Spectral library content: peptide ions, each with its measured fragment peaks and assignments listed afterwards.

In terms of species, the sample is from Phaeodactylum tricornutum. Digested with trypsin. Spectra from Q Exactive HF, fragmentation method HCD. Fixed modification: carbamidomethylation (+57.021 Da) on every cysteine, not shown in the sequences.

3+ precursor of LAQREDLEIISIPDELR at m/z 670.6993
101.071  4 Q immonium; 102.055  4 E immonium; 115.050  5; 120.081  60; 123.042  5; 123.080  8; 129.102  25; 130.086  19;
136.075  43; 147.113  20; 159.076  5; 159.092  19; 173.129  4; 175.119  34 y1; 179.409  4; 185.055  9;
185.128  5 b2; 187.071  6; 192.101  4; 200.140  8; 201.123  31; 213.087  9; 215.082  6; 215.139  4;
216.098  6; 229.117  32; 230.076  9; 235.108  24; 244.091  6; 249.161  4; 257.112  22; 288.204  6 y2;
302.204  5; 322.186  100; 326.169  5; 340.149  28; 342.129  4; 358.160  17; 397.172  20; 417.248  13 y3;
437.212  4; 472.201  6; 494.237  28; 593.297  19; 612.304  5 y5-NH3; 629.324  42 y5; 713.353  7 b6; 740.372  40;
742.391  5; 829.438  21 y7; 869.407  6; 926.432  17; 927.461  5; 942.521  5 y8; 943.512  5; 955.489  42 b8;
956.478  23; 983.453  41; 1068.572  5 b9; 1084.523  6; 1112.545  6
Estimated probability: 99%

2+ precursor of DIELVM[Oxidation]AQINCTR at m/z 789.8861
101.071  9 Q immonium; 110.072  9; 120.081  29; 127.086  8; 129.065  10; 129.102  42; 130.086  8; 136.076  100;
147.113  33; 173.129  26; 175.119  60 y1; 179.049  12; 186.125  8; 197.128  19; 201.123  100 a2; 204.135  46;
207.113  21; 210.785  8; 215.139  42; 216.098  8; 229.082  8; 229.118  76 b2; 235.107  8; 236.070  27;
243.134  53; 249.161  51; 259.074  10; 277.154  69; 302.199  9; 315.166  25; 333.177  26; 358.161  87 b3;
372.177  9; 388.117  11; 440.216  10; 443.254  7; 446.260  32; 471.243  26 b4; 515.283  10; 550.239  35 y4;
559.345  11; 570.305  9 b5; 634.215  11; 663.320  22 y5; 688.385  34; 733.279  8; 756.398  32; 782.444  22;
834.327  50; 862.420  50 y7; 869.482  29; 888.499  9; 933.392  24; 945.458  60 y8-CH4SO; 968.551  7; 1009.457  22 y8;
1044.511  30; 1046.543  10; 1062.430  9; 1108.513  11 y9; 1112.609  11; 1157.618  9; 1214.614  8; 1275.511  9
Estimated probability: 99%

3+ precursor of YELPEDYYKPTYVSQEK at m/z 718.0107
101.071  4 Q immonium; 102.055  11 E immonium; 119.050  3; 120.081  16; 129.103  37 y1-H2O; 130.087  12 y1-NH3; 136.076  100 Y immonium; 147.113  12 y1;
159.076  3; 169.061  3; 175.119  17; 181.060  3; 197.130  3; 199.108  10 internal PT; 201.123  7; 202.086  11;
204.135  3; 215.139  6; 216.097  3 internal SQ; 225.098  8; 226.082  8; 227.103  10 internal PE; 229.118  4; 243.109  12;
258.144  8 y2-H2O; 265.118  57 a2; 276.155  7 y2; 292.165  4 internal YK; 293.113  54 b2; 302.183  7; 332.110  3; 339.168  4;
342.128  23 internal PED; 345.142  4 internal SQE; 386.206  3 y3-H2O; 440.181  3; 453.208  3; 454.194  7; 461.236  3 internal PTYV; 476.243  3 y8++;
477.196  10; 491.246  15 y4; 505.190  9 internal PEDY; 525.227  4; 590.307  9; 640.257  7; 668.252  3 internal PEDYY; 679.352  11;
753.374  3 y6; 778.425  20; 790.435  8; 829.441  11; 873.915  4 y14++; 874.414  7 y14++ isotope; 891.501  8; 903.512  8;
933.472  3 y8-H2O; 951.477  32 y8; 962.534  7; 963.540  7; 1077.566  15; 1079.565  11 y9; 1190.640  4; 1191.645  4
Estimated probability: 99%